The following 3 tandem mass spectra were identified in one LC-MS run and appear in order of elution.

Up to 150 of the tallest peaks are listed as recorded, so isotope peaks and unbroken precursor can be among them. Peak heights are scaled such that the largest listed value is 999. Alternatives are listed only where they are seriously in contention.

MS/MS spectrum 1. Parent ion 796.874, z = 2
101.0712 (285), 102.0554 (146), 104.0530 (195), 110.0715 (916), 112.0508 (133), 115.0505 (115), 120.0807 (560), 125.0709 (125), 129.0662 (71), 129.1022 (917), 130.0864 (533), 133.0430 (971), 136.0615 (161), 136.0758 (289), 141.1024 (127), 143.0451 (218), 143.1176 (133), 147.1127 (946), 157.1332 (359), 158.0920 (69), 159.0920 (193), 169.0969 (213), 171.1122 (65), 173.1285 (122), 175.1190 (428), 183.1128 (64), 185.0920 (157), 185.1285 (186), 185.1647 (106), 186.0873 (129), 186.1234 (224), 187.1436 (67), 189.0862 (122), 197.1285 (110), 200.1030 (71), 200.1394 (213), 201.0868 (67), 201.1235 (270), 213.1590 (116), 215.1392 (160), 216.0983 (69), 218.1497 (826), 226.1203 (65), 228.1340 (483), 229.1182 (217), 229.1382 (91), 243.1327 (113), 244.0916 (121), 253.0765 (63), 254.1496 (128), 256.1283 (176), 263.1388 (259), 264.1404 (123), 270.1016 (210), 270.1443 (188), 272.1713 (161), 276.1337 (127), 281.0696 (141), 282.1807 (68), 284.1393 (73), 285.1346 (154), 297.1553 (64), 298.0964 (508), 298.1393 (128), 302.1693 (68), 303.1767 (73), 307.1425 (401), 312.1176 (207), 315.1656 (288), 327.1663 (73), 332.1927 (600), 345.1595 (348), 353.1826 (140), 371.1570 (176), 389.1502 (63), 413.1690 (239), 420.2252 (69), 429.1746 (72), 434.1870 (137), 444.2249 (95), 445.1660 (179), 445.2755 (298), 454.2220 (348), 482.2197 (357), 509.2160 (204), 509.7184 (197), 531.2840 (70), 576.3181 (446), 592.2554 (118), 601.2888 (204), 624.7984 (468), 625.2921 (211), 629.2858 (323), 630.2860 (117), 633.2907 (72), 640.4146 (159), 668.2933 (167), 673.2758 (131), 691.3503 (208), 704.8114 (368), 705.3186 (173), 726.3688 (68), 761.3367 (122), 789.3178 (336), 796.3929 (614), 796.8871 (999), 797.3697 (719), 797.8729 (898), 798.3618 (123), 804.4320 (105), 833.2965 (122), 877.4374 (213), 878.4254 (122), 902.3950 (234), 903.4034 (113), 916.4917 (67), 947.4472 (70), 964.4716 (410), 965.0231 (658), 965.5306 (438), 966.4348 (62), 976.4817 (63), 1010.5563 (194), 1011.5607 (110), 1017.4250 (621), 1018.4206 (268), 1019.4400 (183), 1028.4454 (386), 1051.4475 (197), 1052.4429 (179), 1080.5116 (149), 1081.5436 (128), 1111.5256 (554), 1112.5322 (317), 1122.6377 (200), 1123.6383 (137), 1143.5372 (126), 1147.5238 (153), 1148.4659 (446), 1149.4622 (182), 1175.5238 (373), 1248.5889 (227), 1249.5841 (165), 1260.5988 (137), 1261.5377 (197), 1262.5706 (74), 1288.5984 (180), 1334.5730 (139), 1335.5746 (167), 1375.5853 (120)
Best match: ALC[Carbamidomethyl]HFC[Carbamidomethyl]IDMLNAK (0.99)
Annotated peaks: 104.0530 immonium M | 110.0715 immonium H | 120.0807 immonium F | 129.1022 y1-18 | 130.0864 y1-17 | 133.0430 immonium C(cam) | 147.1127 y1 | 157.1332 a2 | 158.0920 NA-28 internal | 185.1285 b2 | 186.0873 NA internal | 200.1394 y2-18 | 201.1235 y2-17 | 218.1497 y2 | 228.1340 LN internal | 229.1182 ID internal | 229.1382 LN internal+i | 270.1016 C[Carbamidomethyl]H-28 internal | 285.1346 HF internal | 298.0964 C[Carbamidomethyl]H internal | 315.1656 y3-17 | 332.1927 y3 | 345.1595 b3 | 389.1502 C[Carbamidomethyl]ID internal | 445.1660 C[Carbamidomethyl]HF internal | 445.2755 y4 | 454.2220 a4 | 482.2197 b4 | 509.2160 b8^2 | 509.7184 b8^2+i | 576.3181 y5 | 601.2888 a5 | 624.7984 y10^2 | 629.2858 b5 | 630.2860 b5+i | 691.3503 y6 | 704.8114 y11^2 | 705.3186 y11^2+i | 789.3178 b6 | 804.4320 y7 | 902.3950 b7 | 903.4034 b7+i | 964.4716 y8 | 1017.4250 b8 | 1018.4206 b8+i | 1111.5256 y9 | 1112.5322 y9+i | 1148.4659 b9 | 1149.4622 b9+i | 1248.5889 y10 | 1249.5841 y10+i | 1261.5377 b10 | 1375.5853 b11

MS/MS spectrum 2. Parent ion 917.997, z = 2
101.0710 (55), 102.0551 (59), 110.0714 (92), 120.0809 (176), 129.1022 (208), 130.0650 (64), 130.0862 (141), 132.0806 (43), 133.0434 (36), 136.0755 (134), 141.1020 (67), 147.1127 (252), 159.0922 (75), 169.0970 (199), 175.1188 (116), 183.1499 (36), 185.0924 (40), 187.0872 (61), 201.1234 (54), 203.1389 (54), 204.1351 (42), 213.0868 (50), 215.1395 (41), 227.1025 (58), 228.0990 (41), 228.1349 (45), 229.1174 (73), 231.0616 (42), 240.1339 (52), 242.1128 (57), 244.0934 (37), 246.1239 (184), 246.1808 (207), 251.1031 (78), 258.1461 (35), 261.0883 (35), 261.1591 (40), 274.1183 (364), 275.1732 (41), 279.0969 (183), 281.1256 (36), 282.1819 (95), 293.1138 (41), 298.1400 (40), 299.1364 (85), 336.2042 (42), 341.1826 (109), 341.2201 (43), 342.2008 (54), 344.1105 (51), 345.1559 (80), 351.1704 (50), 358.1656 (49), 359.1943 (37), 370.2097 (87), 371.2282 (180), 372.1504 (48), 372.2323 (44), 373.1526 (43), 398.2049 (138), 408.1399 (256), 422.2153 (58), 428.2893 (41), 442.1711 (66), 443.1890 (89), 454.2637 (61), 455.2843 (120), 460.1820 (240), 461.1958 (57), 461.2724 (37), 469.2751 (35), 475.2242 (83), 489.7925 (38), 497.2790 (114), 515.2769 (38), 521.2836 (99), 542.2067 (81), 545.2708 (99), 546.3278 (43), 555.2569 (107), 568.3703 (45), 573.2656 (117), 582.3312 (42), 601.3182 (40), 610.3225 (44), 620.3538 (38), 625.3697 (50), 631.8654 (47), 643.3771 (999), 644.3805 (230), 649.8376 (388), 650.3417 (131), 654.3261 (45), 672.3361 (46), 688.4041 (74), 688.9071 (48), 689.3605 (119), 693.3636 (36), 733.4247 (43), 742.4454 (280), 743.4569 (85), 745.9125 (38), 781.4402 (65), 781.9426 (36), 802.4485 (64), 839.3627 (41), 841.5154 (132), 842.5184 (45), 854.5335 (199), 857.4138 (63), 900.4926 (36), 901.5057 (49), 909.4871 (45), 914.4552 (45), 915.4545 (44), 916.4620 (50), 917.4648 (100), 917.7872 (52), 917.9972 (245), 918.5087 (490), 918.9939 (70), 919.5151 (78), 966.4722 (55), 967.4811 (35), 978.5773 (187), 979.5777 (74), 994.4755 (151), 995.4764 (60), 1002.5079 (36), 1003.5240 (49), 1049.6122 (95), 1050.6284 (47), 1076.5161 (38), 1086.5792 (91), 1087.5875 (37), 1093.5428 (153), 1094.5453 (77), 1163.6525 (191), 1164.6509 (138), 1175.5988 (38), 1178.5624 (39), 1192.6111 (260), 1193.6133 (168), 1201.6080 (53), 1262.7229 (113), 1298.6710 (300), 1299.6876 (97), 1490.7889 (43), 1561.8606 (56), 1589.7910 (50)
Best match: SWADLVNAHVVPGSGVVK (0.99)
Annotated peaks: 110.0714 immonium H | 129.1022 y1-18 | 130.0862 y1-17 | 147.1127 y1 | 159.0922 immonium W | 201.1234 DL-28 internal | 229.1174 DL internal | 242.1128 PGS internal | 246.1239 a2 | 246.1808 y2 | 274.1183 b2 | 299.1364 PGSG internal | 336.2042 HVV internal | 341.1826 VPGS internal | 345.1559 b3 | 373.1526 WAD internal | 398.2049 PGSGV internal | 422.2153 VNAH internal | 442.1711 b4-18 | 460.1820 b4 | 489.7925 y10^2 | 545.2708 a5 | 546.3278 y6 | 555.2569 b5-18 | 573.2656 b5 | 582.3312 y12^2 | 625.3697 y7-18 | 631.8654 y13^2 | 643.3771 y7 | 644.3805 y7+i | 654.3261 b6-18 | 672.3361 b6 | 688.4041 y14^2 | 688.9071 y14^2+i | 742.4454 y8 | 745.9125 y15^2 | 781.4402 y16^2 | 781.9426 y16^2+i | 841.5154 y9 | 842.5184 y9+i | 857.4138 b8 | 909.4871 prec-17^2 | 917.9972 prec^2 | 978.5773 y10 | 979.5777 y10+i | 994.4755 b9 | 995.4764 b9+i | 1049.6122 y11 | 1076.5161 b10-17 | 1093.5428 b10 | 1094.5453 b10+i | 1163.6525 y12 | 1164.6509 y12+i | 1192.6111 b11 | 1193.6133 b11+i | 1262.7229 y13 | 1561.8606 y16

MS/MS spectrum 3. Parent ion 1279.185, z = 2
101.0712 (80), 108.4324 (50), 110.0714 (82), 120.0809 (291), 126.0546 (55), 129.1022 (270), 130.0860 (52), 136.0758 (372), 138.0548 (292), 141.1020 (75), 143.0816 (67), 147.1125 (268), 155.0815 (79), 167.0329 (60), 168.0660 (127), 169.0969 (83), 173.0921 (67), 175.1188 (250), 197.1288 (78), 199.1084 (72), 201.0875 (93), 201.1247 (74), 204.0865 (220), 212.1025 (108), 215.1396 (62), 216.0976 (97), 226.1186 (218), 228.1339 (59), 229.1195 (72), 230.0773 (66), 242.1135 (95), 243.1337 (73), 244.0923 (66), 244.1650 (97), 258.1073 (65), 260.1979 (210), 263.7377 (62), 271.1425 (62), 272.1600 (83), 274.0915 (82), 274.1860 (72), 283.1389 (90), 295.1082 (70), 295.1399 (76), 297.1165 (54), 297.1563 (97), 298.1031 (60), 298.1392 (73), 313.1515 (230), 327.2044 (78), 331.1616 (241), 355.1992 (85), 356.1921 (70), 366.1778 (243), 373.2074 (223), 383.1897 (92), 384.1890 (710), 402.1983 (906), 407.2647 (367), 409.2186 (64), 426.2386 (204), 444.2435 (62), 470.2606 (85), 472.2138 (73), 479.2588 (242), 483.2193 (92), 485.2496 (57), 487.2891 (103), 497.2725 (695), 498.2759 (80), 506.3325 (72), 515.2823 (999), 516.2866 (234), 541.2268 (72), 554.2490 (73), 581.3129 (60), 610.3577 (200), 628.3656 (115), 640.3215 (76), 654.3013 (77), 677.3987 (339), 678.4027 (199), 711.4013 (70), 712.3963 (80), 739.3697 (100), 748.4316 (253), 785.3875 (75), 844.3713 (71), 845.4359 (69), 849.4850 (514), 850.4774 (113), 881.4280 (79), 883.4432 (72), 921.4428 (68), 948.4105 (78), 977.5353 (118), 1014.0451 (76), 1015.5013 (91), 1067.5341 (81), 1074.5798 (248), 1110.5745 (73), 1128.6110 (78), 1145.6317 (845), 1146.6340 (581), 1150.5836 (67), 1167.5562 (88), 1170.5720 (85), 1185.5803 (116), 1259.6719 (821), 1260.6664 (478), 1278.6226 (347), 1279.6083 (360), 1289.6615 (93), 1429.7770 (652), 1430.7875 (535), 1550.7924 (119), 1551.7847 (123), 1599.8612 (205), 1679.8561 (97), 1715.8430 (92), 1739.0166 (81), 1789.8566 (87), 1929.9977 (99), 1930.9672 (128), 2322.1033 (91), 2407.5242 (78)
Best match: AATSAIITNDGIGINPAQTAGNVFLK (0.99)
Annotated peaks: 101.0712 immonium Q | 120.0809 immonium F | 129.1022 y1-18 | 130.0860 y1-17 | 141.1020 PA-28 internal | 143.0816 b2 | 147.1125 y1 | 155.0815 AT-18 internal | 169.0969 PA internal | 173.0921 AT internal | 197.1288 IT-18 internal | 212.1025 NP internal | 215.1396 IT internal | 216.0976 TN internal | 226.1186 b3-18 | 228.1339 IN internal | 230.0773 ND internal | 260.1979 y2 | 272.1600 SAI internal | 283.1389 NPA internal | 297.1563 PAQ internal | 313.1515 b4-18 | 331.1616 b4 | 373.2074 TSAI internal | 384.1890 b5-18 | 402.1983 b5 | 407.2647 y3 | 487.2891 a6 | 497.2725 b6-18 | 498.2759 b6-18+i | 506.3325 y4 | 515.2823 b6 | 516.2866 b6+i | 610.3577 b7-18 | 628.3656 b7 | 677.3987 y6 | 678.4027 y6+i | 711.4013 b8-18 | 748.4316 y7 | 849.4850 y8 | 977.5353 y9 | 1015.5013 b11 | 1110.5745 b12-18 | 1128.6110 y11-17 | 1145.6317 y11 | 1146.6340 y11+i | 1259.6719 y12 | 1260.6664 y12+i | 1429.7770 y14 | 1430.7875 y14+i | 1929.9977 y19

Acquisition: The sample was prepared from Homo sapiens. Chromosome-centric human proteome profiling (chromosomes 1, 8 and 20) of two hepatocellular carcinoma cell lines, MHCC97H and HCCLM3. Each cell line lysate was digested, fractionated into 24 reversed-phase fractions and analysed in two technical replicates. Experimental condition: run type: fraction series; strain: HCCLM3; material: cells; health: hepatocellular carcinoma; method: Q Exactive, data-dependent LC-MS/MS. Peptides were fragmented with HCD.